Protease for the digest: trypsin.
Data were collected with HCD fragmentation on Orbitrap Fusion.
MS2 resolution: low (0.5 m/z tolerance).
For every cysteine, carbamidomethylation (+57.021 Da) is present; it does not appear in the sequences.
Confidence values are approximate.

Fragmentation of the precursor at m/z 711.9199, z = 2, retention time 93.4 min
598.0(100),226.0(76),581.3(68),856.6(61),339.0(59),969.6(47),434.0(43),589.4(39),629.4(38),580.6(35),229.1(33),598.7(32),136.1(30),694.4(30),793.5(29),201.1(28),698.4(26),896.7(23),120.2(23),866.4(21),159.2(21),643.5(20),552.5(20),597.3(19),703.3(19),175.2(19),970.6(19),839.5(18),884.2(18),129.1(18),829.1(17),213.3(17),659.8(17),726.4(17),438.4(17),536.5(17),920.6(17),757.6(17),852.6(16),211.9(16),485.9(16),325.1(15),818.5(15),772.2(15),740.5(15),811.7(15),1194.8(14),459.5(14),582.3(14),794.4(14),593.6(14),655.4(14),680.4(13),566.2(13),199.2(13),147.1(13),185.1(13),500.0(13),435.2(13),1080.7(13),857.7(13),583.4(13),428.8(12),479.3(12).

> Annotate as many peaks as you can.
129.1 y1-H2O+ | 147.1 y1+ | 201.1 a2+ | 229.1 b2+ | 428.8 y8++ | 459.5 y4+ | 598.0 y11++ | 629.4 y6+ | 757.6 y7+ | 839.5 y8-NH3+ | 856.6 y8+ | 857.7 y8+ isotope | 969.6 y9+ | 970.6 y9+ isotope | 1080.7 y10-NH3+ | 1194.8 y11+

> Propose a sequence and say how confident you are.
DLPQIVQGIIAQK, probability 99%

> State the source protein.
Adenosyl-hopene transferase HpnH (hpnH, A0A1S1P3Y7), residues 88 to 100.

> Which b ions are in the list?
b2.

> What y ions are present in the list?
y1, y4, y6, y7, y8, y9 and y11.